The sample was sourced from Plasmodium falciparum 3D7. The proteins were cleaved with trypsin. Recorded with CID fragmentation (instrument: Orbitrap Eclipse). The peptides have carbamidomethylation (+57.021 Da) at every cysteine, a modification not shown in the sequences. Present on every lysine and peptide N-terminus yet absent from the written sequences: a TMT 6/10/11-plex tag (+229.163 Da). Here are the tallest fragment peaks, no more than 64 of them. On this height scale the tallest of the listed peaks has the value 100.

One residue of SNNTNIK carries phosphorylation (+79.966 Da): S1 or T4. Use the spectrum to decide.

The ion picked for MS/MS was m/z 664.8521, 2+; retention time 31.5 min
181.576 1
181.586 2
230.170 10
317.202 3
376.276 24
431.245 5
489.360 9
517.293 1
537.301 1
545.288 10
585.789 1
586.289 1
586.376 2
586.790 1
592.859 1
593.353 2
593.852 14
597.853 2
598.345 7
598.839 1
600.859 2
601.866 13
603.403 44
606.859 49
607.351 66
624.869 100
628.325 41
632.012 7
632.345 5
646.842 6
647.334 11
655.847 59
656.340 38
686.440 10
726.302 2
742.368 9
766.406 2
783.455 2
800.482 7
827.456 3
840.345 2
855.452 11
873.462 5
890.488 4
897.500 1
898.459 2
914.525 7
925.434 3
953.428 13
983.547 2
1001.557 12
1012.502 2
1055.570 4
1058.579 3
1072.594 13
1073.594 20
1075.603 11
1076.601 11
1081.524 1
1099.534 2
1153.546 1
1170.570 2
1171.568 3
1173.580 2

Looking at b1 at 317.202, b2 at 431.245 and b3 at 545.288, the match is with T4, not with S1. Modification site T4, peptide SNNT(ph)NIK.

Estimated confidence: high
What each peak is: 376.276 y1 | 489.360 y2 | 603.403 y3 | 898.459 y5 | 1012.502 y6 | 317.202 b1 | 431.245 b2 | 545.288 b3 | 726.302 b4 | 840.345 b5 | 953.428 b6 | 586.376 y3-NH3 | 686.440 y4-H3PO4 | 766.406 y4-H2O | 800.482 y5-H3PO4 | 914.525 y6-H3PO4 | 628.325 b4-H3PO4 | 742.368 b5-H3PO4 | 855.452 b6-H3PO4 | 517.293 a3 | 925.434 a6 | 655.847 p-H2O(2+) | 656.340 p-NH3(2+) | 230.170 whole tag